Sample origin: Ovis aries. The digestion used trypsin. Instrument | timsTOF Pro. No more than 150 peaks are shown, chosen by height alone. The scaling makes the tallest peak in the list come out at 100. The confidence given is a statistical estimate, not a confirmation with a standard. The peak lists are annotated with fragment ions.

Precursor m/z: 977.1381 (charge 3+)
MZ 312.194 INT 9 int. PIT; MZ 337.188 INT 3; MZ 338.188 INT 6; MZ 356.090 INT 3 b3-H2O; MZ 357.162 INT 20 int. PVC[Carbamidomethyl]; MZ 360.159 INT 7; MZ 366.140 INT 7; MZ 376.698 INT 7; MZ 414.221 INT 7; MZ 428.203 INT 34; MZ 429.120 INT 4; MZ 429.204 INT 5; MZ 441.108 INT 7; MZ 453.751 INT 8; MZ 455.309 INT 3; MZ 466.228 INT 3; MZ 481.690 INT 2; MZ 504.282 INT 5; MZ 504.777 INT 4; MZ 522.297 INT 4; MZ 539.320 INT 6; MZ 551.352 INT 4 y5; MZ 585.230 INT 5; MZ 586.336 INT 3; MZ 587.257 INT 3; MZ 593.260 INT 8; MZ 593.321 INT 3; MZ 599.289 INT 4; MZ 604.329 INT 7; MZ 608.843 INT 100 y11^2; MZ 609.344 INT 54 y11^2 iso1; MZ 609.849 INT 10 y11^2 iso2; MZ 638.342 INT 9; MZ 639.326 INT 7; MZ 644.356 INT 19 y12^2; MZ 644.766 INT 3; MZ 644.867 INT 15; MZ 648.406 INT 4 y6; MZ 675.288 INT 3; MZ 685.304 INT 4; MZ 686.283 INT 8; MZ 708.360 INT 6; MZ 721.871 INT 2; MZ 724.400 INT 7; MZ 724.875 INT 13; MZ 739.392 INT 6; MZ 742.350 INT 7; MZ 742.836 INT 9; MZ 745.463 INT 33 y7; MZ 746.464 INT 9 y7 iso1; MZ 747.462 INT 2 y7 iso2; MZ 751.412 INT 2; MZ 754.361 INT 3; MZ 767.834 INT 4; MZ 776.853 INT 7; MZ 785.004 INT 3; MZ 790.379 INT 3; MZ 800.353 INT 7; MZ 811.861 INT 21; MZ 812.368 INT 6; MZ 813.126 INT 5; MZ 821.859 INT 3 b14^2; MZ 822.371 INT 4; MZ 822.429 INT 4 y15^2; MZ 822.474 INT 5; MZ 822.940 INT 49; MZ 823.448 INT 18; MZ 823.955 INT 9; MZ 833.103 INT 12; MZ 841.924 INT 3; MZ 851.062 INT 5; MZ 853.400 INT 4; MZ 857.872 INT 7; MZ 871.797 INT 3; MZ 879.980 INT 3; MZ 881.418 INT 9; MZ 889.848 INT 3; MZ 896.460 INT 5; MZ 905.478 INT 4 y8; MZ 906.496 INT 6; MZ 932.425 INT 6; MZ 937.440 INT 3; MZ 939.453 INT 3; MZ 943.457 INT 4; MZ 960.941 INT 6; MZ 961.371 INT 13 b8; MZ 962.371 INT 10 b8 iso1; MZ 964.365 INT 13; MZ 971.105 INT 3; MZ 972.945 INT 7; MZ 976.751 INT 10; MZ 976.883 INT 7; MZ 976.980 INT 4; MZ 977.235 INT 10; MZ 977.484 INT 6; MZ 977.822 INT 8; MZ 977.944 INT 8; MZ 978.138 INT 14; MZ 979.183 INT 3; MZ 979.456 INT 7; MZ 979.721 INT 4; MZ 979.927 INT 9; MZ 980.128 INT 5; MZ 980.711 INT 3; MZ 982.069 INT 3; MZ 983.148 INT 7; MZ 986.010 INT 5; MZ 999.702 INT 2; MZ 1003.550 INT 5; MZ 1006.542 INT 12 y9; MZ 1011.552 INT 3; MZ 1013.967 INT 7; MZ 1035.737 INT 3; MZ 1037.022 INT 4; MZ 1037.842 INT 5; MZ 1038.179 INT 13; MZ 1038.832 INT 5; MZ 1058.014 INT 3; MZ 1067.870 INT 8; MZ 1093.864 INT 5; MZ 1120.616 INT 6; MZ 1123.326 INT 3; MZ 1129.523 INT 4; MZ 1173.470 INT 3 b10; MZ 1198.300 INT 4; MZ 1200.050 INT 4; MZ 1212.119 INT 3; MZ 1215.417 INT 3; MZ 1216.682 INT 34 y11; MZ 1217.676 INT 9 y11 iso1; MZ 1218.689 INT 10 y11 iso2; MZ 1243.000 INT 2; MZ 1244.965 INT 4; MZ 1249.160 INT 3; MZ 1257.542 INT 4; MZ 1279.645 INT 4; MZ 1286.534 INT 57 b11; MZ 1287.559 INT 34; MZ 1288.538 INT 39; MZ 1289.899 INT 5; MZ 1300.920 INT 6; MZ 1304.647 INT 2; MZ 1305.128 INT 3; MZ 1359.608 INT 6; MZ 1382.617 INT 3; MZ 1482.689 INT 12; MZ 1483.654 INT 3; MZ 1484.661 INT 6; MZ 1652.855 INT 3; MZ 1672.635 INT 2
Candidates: {"C[Pyro-carbamidomethyl]TEEGKWSPDIPVC[Carbamidomethyl]APITC[Carbamidomethyl]PPPPIPK": "35%", "none of these": "65%"}